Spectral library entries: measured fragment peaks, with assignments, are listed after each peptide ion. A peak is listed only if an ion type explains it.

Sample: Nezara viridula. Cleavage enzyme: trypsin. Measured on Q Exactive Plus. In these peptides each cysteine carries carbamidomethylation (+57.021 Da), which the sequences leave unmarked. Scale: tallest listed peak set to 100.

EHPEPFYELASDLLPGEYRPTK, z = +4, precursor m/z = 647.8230
mass=185.129, height=2.5 "LA internal"
mass=201.123, height=3.2 "DL-CO internal"
mass=227.103, height=2.8 "PE internal"
mass=229.119, height=5.3 "DL internal"
mass=247.107, height=2.3 "b(4)²⁺"
mass=249.098, height=2.5 "b(2)-H2O"
mass=256.092, height=2.0 "ASD-H2O internal"
mass=265.117, height=1.9 "YE-CO internal"
mass=267.108, height=3.0 "b(2)"
mass=274.104, height=6.7 "ASD internal"
mass=293.114, height=7.8 "YE internal"
mass=316.150, height=24.3 "SDL internal"
mass=324.154, height=2.7 "PEP internal"
mass=345.213, height=6.7 "y(3)"
mass=387.186, height=13.5 "LASD internal"
mass=429.236, height=2.2 "SDLL internal"
mass=450.698, height=2.2 "b(7)²⁺"
mass=471.221, height=2.8 "PEPF internal"
mass=474.251, height=43.9 "y(8)²⁺"
mass=475.190, height=2.2 "b(4)-H2O"
mass=493.205, height=7.9 "b(4)"
mass=515.222, height=3.1 "b(8)²⁺"
mass=530.792, height=8.8 "y(9)²⁺"
mass=587.334, height=2.9 "y(10)²⁺"
mass=664.378, height=5.8 "y(5)"
mass=688.368, height=15.6 "y(12)²⁺"
mass=719.314, height=2.3 "b(6)-H2O"
mass=723.885, height=12.2 "y(13)²⁺"
mass=737.324, height=24.5 "b(6)"
mass=763.329, height=2.5 "PEPFYE internal"
mass=780.426, height=3.0 "y(14)²⁺"
mass=793.418, height=2.1 "y(6)"
mass=850.439, height=6.6 "y(7)"
mass=882.375, height=2.2 "b(7)-H2O"
mass=900.387, height=11.1 "b(7)"
mass=947.494, height=100.0 "y(8)"
mass=1029.429, height=39.0 "b(8)"
mass=1060.582, height=5.3 "y(9)"
Match confidence: very strong, 99%

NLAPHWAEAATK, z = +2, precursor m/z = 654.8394
mass=110.071, height=55.0 "imm H"
mass=129.102, height=14.0 "y(1)-H2O"
mass=130.086, height=7.8 "y(1)-NH3"
mass=147.112, height=17.4 "y(1)"
mass=200.139, height=61.3 "a(2)"
mass=207.124, height=5.1 "PH-CO internal"
mass=211.107, height=8.9 "b(2)-NH3"
mass=228.134, height=100.0 "b(2)"
mass=235.118, height=25.1 "PH internal"
mass=248.160, height=17.9 "y(2)"
mass=281.161, height=6.9 "b(3)-H2O"
mass=282.144, height=10.7 "b(3)-NH3"
mass=299.171, height=46.7 "b(3)"
mass=319.197, height=5.6 "y(3)"
mass=390.233, height=9.2 "y(4)"
mass=421.198, height=4.1 "PHW internal"
mass=457.229, height=52.2 "y(8)²⁺"
mass=496.750, height=7.8 "y(9)-H2O²⁺"
mass=505.755, height=73.5 "y(9)²⁺"
mass=541.274, height=25.1 "y(10)²⁺"
mass=590.315, height=17.0 "y(6)"
mass=597.814, height=4.3 "y(11)²⁺"
mass=621.273, height=7.1 "PHWAE internal"
mass=646.325, height=12.8 "parent-NH3²⁺"
mass=692.309, height=9.8 "PHWAEA internal"
mass=776.391, height=37.6 "y(7)"
mass=913.447, height=16.5 "y(8)"
mass=990.477, height=4.2 "b(9)"
mass=1010.501, height=97.4 "y(9)"
mass=1081.543, height=19.7 "y(10)"
Match confidence: very strong, 99%

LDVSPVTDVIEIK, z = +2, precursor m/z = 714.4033
mass=129.102, height=6.3 "y(1)-H2O"
mass=147.113, height=9.7 "y(1)"
mass=159.113, height=3.4 "VS-CO internal"
mass=169.133, height=11.8 "PV-CO internal"
mass=185.092, height=4.5 "SP internal"
mass=187.107, height=24.0 "VS internal"
mass=197.128, height=7.0 "PV internal"
mass=201.123, height=15.0 "a(2)"
mass=215.102, height=4.8 "DV internal"
mass=229.118, height=47.6 "b(2)"
mass=260.197, height=9.9 "y(2)"
mass=284.124, height=5.6 "DVS-H2O internal"
mass=302.135, height=12.3 "DVS internal"
mass=316.149, height=6.8 "VTD internal"
mass=328.186, height=25.5 "b(3)"
mass=371.228, height=4.6 "y(3)-H2O"
mass=387.222, height=3.4 "a(4)"
mass=389.240, height=6.1 "y(3)"
mass=397.207, height=11.7 "b(4)-H2O"
mass=413.203, height=5.7 "PVTD internal"
mass=415.217, height=21.8 "b(4)"
mass=484.275, height=2.0 "a(5)"
mass=498.293, height=1.9 "y(9)-H2O²⁺"
mass=502.324, height=7.3 "y(4)"
mass=507.297, height=48.1 "y(9)²⁺"
mass=512.271, height=9.5 "b(5)"
mass=550.813, height=16.8 "y(10)²⁺"
mass=591.344, height=3.8 "y(11)-H2O²⁺"
mass=601.391, height=7.6 "y(5)"
mass=625.355, height=5.9 "PVTDVI internal"
mass=705.395, height=2.1 "parent-H2O²⁺"
mass=712.386, height=2.0 "b(7)"
mass=716.417, height=7.6 "y(6)"
mass=817.465, height=29.7 "y(7)"
mass=916.532, height=11.5 "y(8)"
mass=1013.585, height=100.0 "y(9)"
mass=1100.617, height=50.5 "y(10)"
mass=1199.689, height=12.3 "y(11)"
Match confidence: very strong, 99%